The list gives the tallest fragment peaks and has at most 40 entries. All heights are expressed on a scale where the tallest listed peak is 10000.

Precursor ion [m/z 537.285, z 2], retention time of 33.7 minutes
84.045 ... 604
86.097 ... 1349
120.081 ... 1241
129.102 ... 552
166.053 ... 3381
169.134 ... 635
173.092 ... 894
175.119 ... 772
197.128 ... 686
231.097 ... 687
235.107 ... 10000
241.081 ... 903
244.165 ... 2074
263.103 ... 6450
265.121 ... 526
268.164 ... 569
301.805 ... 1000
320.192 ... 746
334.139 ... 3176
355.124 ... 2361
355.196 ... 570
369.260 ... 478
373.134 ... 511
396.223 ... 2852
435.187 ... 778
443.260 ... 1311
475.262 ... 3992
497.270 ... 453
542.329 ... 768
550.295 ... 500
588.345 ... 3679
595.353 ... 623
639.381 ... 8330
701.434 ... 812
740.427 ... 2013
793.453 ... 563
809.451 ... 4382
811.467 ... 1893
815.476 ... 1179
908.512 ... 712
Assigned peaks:
244.17	y(2) +PK
443.26	y(4) +AQ
542.33	y(5) +V
639.38	y(6) +P
320.19	y(6)²⁺
740.43	y(7) +T
811.47	y(8) +A
263.10	b(2) +DF
334.14	b(3) +A
435.19	b(4) +T
129.10	y(1)-H2O
355.20	y(3)-NH3
793.45	y(8)-H2O
235.11	a(2)
169.13	internal PV-CO
173.09	internal AT
197.13	internal PV
268.16	internal PVA
396.22	internal PVAQ
84.05	Q-NH3 immonium
120.08	F immonium
Best match: DFATPVAQPK 99%
Mods: none | Elemental formula: C49H76N12O15 | Calculated mass: 1072.5553 Da | Bonds covered: 6 of 9 | Species: Sordaria macrospora | Measured neutral mass: 1072.555 Da | Order not fixed by the main ion series: D1-F2, A7-Q8, P9-K10
Probable second peptide in the scan: EENLLSNVR (2+, m/z 537.28): y(1) 175.12, b(3) 373.13, y(4) 475.26, y(5) 588.35, y(6) 701.43, y(7) 815.48

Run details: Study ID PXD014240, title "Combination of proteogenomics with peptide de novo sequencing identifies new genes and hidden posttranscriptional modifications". The sample material stems from Sordaria macrospora. Recorded for this sample: strain: R19027 (wild type); genotype: wild type; genome: PRJNA391581; material: mycelium; time: 7 days; medium: BMM liquid medium; method: trypsin digestion, pH 8. The protease used was trypsin.